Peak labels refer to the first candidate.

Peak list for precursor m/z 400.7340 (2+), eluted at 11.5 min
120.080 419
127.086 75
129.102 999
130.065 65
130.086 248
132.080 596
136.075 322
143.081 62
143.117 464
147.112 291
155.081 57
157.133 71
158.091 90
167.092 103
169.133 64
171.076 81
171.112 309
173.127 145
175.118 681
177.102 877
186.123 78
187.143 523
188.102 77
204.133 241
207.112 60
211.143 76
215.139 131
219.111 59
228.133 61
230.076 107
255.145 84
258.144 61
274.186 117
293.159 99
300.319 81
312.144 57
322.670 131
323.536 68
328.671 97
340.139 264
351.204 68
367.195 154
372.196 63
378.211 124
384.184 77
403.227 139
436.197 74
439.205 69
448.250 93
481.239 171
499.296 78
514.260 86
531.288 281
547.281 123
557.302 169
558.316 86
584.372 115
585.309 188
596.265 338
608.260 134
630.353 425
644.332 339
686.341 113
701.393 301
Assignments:
175.12 y1 +R
274.19 y2 +V
403.23 y3 +E
531.29 y4 +Q
630.35 y5 +V
701.39 y6 +A
351.20 y6++
171.11 b2 +VA
158.09 y1-NH3
514.26 y4-NH3
143.12 a2
Matches:
* VAVQEVR | 99%
PTMs: none; Chemical formula: C34H61N11O11; Error: -2.2 ppm; Intensity explained: 24%

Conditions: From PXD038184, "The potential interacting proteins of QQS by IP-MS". Material from Arabidopsis thaliana was analysed. Conditions of this sample: material: anthers; time: flower stage 12-15; extract: immunoprecipitate. enzyme=trypsin. MS2 spectra: HCD, acquired on LTQ.